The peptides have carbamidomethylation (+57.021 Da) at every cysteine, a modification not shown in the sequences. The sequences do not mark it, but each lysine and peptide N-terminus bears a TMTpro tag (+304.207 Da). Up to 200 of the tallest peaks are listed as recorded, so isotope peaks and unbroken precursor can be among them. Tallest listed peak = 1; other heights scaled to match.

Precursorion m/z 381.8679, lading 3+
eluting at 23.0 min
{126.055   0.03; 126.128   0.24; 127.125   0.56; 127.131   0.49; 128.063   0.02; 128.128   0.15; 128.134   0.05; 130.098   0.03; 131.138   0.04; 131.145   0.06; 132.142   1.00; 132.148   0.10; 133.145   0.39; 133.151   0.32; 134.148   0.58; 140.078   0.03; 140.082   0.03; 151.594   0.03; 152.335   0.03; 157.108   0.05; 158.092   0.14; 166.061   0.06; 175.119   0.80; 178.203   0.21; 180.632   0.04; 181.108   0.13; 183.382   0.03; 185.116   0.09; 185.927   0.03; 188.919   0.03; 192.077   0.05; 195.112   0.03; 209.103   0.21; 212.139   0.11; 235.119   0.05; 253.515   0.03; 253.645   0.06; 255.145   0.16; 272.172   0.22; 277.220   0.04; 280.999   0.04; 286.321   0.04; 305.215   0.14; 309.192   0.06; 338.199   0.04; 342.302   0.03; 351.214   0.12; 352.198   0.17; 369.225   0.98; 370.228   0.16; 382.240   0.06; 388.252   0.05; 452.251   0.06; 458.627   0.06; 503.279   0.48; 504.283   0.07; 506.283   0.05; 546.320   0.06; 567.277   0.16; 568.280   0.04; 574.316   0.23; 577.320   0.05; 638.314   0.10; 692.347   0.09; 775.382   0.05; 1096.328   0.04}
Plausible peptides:
1) M(+15.99)DAHPPR (99%)
Modifications: oxidation on M1; Elemental formula: C42[13C]7H79N13[15N]2O14S; Share of listed intensity explained: 87%; Bond coverage: 6 of 6; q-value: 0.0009; Observed mass: 1142.582 Da
Assigned peaks: 175.119 = y(1), 272.172 = y(2), 369.225 = y(3), 185.116 = y(3)^2, 506.283 = y(4), 253.645 = y(4)^2, 577.320 = y(5), 692.347 = y(6), 452.251 = b(1), 567.277 = b(2), 638.314 = b(3), 157.108 = y(1)-18, 158.092 = y(1)-17, 255.145 = y(2)-17, 351.214 = y(3)-18, 352.198 = y(3)-17, 503.279 = b(2)-64, 574.316 = b(3)-64, 181.108 = AH-28 internal, 195.112 = PP internal, 209.103 = AH internal, 235.119 = HP internal, 305.215 = whole tag, 126.128 = reporter, 127.125 = reporter, 127.131 = reporter, 128.128 = reporter, 128.134 = reporter, 131.138 = reporter, 131.145 = reporter, 132.142 = reporter, 132.148 = reporter, 133.145 = reporter, 133.151 = reporter, 134.148 = reporter, 370.228 = y(3) 13C, 504.283 = b(2)-64 13C, 568.280 = b(2) 13C

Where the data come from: Sample species: Mus musculus. Recorded for this sample: strain: 3T3-L1; material: preadipocytes; method: TMTpro labelling, no fractionation. The sample was digested using trypsin. Peptide fragmentation: HCD.